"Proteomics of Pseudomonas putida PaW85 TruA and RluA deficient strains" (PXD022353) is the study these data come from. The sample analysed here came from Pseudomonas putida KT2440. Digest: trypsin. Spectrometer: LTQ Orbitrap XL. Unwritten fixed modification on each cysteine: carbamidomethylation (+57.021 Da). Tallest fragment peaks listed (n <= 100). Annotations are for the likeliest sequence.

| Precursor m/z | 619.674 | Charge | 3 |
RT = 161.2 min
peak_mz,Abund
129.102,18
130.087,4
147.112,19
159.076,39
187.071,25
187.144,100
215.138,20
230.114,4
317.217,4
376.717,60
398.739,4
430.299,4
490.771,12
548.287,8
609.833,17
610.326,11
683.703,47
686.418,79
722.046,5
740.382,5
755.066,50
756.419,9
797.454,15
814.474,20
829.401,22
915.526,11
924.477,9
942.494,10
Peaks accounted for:
187.144,internal LT-28
686.418,y7
159.076,a2
187.071,b2
829.401,b9
814.474,y8
215.138,internal LT
147.112,y1
129.102,y1-18
797.454,y8-17
915.526,y9
942.494,b10
924.477,b10-18
317.217,y3
130.087,y1-17
230.114,internal TQ
430.299,y4
Putative peptide: DATGGLKDALTQGAQLAVK
P(correct): 0.65
Alternatives: DATGGLKDALTQGAQIAVK - 0.20
Measured neutral mass: 1856.000 Da